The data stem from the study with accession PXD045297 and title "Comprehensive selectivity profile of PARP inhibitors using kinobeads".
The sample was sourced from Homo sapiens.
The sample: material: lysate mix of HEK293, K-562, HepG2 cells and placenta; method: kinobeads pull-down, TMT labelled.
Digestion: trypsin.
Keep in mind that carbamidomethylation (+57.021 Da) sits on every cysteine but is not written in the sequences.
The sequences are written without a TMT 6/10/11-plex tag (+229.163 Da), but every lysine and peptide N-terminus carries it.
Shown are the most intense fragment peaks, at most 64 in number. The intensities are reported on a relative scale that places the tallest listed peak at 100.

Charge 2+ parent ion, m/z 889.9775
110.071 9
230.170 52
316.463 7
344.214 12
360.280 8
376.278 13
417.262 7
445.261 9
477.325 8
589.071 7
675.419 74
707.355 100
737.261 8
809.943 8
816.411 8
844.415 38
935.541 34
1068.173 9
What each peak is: 376.278 (y1 +K), 477.325 (y2 +T), 675.419 (y4 +PT), 935.541 (y6 +PY), 344.214 (b1 +N), 445.261 (b2 +T), 707.355 (b4 +FD), 844.415 (b5 +H), 417.262 (a2), 110.071 (Imm-H), 230.170 (tag ion)
Call: NTFDHPYPTTK
Confidence: very strong
Chemical formula: C76[13C]8H125N17[15N]2O23
Mass error: -0.0 ppm
Species: Homo sapiens